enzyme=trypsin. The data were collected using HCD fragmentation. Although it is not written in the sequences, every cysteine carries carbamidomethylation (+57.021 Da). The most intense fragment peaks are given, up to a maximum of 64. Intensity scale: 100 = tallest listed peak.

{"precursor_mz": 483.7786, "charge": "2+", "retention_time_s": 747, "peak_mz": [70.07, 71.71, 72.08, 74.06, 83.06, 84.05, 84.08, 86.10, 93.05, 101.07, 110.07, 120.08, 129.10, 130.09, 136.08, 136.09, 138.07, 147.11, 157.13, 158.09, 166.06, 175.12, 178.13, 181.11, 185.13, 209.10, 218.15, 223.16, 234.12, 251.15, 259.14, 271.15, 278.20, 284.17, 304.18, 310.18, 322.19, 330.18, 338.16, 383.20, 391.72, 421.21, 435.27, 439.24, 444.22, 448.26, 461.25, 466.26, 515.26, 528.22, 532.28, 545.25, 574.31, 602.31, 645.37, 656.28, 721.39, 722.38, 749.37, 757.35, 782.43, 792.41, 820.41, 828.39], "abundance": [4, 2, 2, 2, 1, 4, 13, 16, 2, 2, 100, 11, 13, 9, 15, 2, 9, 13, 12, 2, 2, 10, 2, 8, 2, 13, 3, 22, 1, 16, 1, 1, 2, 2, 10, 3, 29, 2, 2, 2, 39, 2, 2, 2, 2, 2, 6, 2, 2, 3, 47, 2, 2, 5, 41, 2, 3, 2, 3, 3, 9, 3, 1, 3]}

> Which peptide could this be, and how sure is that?
ALHIANATR, confident, 99%

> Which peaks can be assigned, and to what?
74.06 (immonium T), 86.10 (immonium L/I), 110.07 (immonium H), 157.13 (a2), 158.09 (y1-NH3), 175.12 (y1), 185.13 (b2), 223.16 (int. LH-CO), 251.15 (int. LH), 259.14 (y2-NH3), 304.18 (b3-H2O), 322.19 (b3), 330.18 (y3-NH3), 383.20 (y7-NH3^2), 391.72 (y7^2), 435.27 (b4), 444.22 (y4-NH3), 448.26 (y8^2), 461.25 (y4), 515.26 (y5-NH3), 532.28 (y5), 645.37 (y6), 782.43 (y7)